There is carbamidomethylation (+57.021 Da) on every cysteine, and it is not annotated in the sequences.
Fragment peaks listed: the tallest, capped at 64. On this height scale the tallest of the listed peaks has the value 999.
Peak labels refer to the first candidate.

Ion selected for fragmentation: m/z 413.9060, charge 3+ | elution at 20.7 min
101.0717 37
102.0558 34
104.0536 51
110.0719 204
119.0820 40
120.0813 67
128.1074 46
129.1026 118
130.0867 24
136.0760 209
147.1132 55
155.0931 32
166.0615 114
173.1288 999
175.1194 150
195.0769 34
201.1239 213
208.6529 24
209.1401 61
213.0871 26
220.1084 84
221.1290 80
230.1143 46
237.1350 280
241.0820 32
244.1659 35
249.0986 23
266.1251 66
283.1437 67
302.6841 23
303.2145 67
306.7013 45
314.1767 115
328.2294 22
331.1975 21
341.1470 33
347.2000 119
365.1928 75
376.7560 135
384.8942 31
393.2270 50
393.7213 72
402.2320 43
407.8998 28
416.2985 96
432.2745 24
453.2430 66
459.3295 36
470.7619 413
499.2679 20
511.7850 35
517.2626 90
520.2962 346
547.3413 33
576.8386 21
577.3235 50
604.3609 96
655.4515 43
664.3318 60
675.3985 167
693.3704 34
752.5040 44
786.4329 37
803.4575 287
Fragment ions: Q immonium = 101.0717; M immonium = 104.0536; H immonium = 110.0719; a2 = 173.1288; y1 = 175.1194; b2 = 201.1239; y3^2 = 208.6529; VH-CO internal = 209.1401; VH internal = 237.1350; HQ internal = 266.1251; y5^2 = 302.6841; y2 = 303.2145; y8^3 = 314.1767; y9^3 = 347.2000; VHQ internal = 365.1928; y10^3 = 384.8942; y7-NH3^2 = 393.7213; y7^2 = 402.2320; precursor-H2O^3 = 407.8998; y3 = 416.2985; y8^2 = 470.7619; y9-NH3^2 = 511.7850; y9^2 = 520.2962; y4 = 547.3413; y10^2 = 576.8386; y5 = 604.3609; y6 = 675.3985; b7 = 693.3704; y7-NH3 = 786.4329; y7 = 803.4575
Leading candidate: SIVHQAGMLKR
Assignment confidence: high
Modifications: none
Calculated monoisotopic mass: 1238.6918 Da
Precursor mass error: +3.6 ppm
Share of listed intensity explained: 69%
Cleavages seen: 10 of 10
Source protein: Actin-related protein 2/3 complex subunit 2 (ARPC2, O15144)
Location: 108-118
Protein's organism: Homo sapiens
Observed mass: 1238.696 Da
Order not shown by the fragments: none

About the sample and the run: Sample organism: Homo sapiens. The study maps the p130Cas interactome in human umbilical vein endothelial cells and how it changes over time after VEGF stimulation. Cells overexpressing wild-type p130Cas or a non-phosphorylatable 15F mutant were stimulated with VEGF for 0, 10, 30 or 60 min, and p130Cas immunoprecipitates were analysed by label-free LC-MS/MS. Isotype-matched IgG control immunoprecipitates served as background controls, with three biological replicates each in technical duplicate. Sample conditions: strain: HUVEC; material: endothelial cell lysate immunoprecipitate; treatment: VEGF; time: 60 min; method: nanoLC-MS/MS Q Exactive, label-free DDA. The peptide ions were fragmented by HCD.